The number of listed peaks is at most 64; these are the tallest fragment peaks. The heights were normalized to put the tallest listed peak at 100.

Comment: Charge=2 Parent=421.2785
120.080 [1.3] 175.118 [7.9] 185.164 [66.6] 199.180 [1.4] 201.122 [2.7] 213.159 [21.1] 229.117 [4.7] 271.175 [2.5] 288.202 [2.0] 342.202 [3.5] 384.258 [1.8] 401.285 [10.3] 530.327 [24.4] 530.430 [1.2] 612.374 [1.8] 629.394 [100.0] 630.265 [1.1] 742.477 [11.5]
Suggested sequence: VIVELIR (likely, 80%); VLVELIR (unlikely, 20%)
The sequence fits with Ile and with Leu.
Observed mass: 840.542 Da
Interpreted peaks (first sequence): {"y1": 175.118, "a2": 185.164, "int VE-CO": 201.122, "b2": 213.159, "int VE": 229.117, "y2-NH3": 271.175, "y2": 288.202, "int IVE": 342.202, "y3-NH3": 384.258, "y3": 401.285, "y4": 530.327, "y5-NH3": 612.374, "y5": 629.394, "y6": 742.477}

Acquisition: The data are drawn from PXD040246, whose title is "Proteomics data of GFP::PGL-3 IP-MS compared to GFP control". Origin (species): Caenorhabditis elegans. Experimental condition: material: embryos; treatment: heat stress (26 °C); extract: GFP-Trap immunoprecipitation. Enzyme: trypsin. Instrument and fragmentation method: Orbitrap Exploris 480, HCD.